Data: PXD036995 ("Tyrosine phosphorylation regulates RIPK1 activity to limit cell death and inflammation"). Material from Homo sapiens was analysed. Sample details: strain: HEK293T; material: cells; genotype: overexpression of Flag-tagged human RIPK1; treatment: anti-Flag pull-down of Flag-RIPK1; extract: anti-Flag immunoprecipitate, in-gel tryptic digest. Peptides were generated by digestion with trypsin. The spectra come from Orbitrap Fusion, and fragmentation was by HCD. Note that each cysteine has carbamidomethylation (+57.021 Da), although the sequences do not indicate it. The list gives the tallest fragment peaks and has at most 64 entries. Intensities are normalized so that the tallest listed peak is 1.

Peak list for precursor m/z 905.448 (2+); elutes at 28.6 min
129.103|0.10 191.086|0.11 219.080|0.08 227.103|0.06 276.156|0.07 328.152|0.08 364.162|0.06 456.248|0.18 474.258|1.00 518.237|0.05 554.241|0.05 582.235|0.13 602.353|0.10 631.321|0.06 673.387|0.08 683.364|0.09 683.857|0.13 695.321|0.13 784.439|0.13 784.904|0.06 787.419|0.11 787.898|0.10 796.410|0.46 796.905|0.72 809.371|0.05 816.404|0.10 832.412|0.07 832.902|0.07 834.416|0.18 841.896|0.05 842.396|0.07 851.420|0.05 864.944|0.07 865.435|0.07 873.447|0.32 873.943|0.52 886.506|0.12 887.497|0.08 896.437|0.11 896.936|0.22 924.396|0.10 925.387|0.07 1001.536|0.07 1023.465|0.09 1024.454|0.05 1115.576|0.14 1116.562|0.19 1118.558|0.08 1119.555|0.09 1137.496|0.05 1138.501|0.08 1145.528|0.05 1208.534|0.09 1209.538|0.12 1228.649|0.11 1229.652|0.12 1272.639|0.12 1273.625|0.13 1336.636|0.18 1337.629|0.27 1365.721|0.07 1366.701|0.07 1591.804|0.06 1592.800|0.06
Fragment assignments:
- y_1-H2O, 129.103
- a_2, 191.086
- b_2, 219.080
- int(PE), 227.103
- y_2, 276.156
- int(PTE), 328.152
- int(PEH), 364.162
- y_4-H2O, 456.248
- y_4, 474.258
- b_5-CH4SO, 518.237
- a_5, 554.241
- b_5, 582.235
- y_5, 602.353
- b_6-CH4SO, 631.321
- y_6, 673.387
- y_12++, 683.364
- b_6, 695.321
- y_7, 787.419
- y_14-NH3++, 787.898
- y_14++, 796.410
- y_14++ M+1, 796.905
- b_7, 809.371
- precursor-CH4SO++, 873.447
- precursor-CH4SO++ M+1, 873.943
- y_8, 886.506
- precursor-H2O++, 896.437
- precursor-NH3++, 896.936
- b_8, 924.396
- y_9, 1001.536
- b_9, 1023.465
- y_10, 1115.576
- b_10, 1137.496
- b_11, 1208.534
- b_11 M+1, 1209.538
- y_11, 1228.649
- y_11 M+1, 1229.652
- b_12-CH4SO, 1272.639
- b_12, 1336.636
- b_12 M+1, 1337.629
- y_12, 1365.721
- y_14, 1591.804
- y_14 M+1, 1592.800
Top hit: M[Oxidation]APEHLNDVNAKPTEK (0.99)
Molecular formula: C76H124N22O27S
Theoretical neutral mass: 1808.8727 Da
Cleavages seen: 11 of 15
Protein's organism: Homo sapiens
Observed mass: 1808.881 Da
Stretches of unproven order: M1-A2, P3-E4, P13-T14, E15-K16